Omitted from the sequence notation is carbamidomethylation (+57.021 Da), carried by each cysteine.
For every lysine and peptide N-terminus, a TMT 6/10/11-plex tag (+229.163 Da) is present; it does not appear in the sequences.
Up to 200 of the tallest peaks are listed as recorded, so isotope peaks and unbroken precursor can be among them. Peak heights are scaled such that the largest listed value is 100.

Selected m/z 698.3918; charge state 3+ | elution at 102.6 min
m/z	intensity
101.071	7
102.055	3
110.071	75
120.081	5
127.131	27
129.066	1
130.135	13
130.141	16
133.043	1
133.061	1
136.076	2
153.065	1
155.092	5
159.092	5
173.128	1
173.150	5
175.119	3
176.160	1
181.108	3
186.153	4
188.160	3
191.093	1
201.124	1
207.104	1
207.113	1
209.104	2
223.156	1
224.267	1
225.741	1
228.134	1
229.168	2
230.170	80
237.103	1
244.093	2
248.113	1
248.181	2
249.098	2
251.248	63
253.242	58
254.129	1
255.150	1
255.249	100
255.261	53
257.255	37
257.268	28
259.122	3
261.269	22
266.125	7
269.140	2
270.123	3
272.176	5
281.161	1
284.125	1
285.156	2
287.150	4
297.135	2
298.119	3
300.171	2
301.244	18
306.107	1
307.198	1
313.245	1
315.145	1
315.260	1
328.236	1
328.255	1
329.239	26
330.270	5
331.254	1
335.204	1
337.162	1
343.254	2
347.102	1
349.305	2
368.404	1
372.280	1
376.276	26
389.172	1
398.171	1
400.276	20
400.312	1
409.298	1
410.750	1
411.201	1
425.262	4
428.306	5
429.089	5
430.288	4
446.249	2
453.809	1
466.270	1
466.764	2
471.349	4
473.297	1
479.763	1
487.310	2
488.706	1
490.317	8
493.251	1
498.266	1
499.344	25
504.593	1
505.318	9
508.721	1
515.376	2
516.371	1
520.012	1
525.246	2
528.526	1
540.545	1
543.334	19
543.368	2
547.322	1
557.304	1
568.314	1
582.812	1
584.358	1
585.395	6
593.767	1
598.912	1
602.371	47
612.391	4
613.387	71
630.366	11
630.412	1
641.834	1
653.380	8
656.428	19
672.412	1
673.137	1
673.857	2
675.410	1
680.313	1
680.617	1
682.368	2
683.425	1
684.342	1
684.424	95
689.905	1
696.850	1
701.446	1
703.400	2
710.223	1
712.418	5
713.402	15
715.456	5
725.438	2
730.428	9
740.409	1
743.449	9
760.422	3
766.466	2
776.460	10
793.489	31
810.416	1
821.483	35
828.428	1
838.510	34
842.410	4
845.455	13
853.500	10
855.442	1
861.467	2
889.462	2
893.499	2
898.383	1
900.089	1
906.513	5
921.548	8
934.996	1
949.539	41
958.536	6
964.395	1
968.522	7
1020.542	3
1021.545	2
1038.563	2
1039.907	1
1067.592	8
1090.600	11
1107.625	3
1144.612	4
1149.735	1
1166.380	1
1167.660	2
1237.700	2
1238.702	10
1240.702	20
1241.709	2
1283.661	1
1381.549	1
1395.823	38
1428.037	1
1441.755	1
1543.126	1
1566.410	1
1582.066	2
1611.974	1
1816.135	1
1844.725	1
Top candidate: VAVNAHQWLDQPEK
Confidence: 99%
Modifications: only the fixed ones; Elemental formula: C89[13C]8H151N23[15N]2O26; Precursor error: +3.1 ppm; Intensity explained: 49%; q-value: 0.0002; Measured neutral mass: 2092.154 Da; Stretches of unproven order: none
What each peak is:
| m/z | ion |
|---|---|
| 101.071 | imm. Q |
| 102.055 | imm. E |
| 110.071 | imm. H |
| 127.131 | reporter |
| 130.135 | reporter |
| 130.141 | reporter |
| 159.092 | imm. W |
| 230.170 | cleaved tag |
| 285.156 | int AVN |
| 301.244 | a1 |
| 329.239 | b1 |
| 337.162 | int AHQ |
| 372.280 | a2 |
| 376.276 | y1 |
| 400.276 | b2 |
| 466.270 | b7-H2O(2+) |
| 466.764 | b7-NH3(2+) |
| 471.349 | a3 |
| 487.310 | y2-H2O |
| 499.344 | b3 |
| 505.318 | y2 |
| 568.314 | b8(2+) |
| 584.358 | y3-H2O |
| 585.395 | a4 |
| 602.371 | y3 |
| 613.387 | b4 |
| 656.428 | a5 |
| 673.857 | b10-NH3(2+) |
| 682.368 | b10(2+) |
| 684.424 | b5 |
| 712.418 | y4-H2O |
| 713.402 | y4-NH3 |
| 730.428 | y4 |
| 793.489 | a6 |
| 821.483 | b6 |
| 828.428 | y5-NH3 |
| 845.455 | y5 |
| 921.548 | a7 |
| 949.539 | b7 |
| 958.536 | y6 |
| 1144.612 | y7 |
Probably mixed in: LSLCGEESFGTGSDHIR, charge 3, m/z 698.68; its peaks: y1 175.119, y3 425.262, b2 430.288, b3 543.368, y6 684.342, b4 703.400, b5 760.422, y8 842.410, b6 889.462

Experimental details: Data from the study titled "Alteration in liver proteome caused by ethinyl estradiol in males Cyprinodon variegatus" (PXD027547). Sample organism: Cyprinodon variegatus. Experimental condition: run type: fraction series; material: liver; sex: male; TMT mix: 5 ethinyl estradiol 100 ng/L pools and 5 solvent control (DMSO) pools; time: 7 days exposure. Protein cleavage by trypsin. Mass spectrometer: LTQ Orbitrap Elite.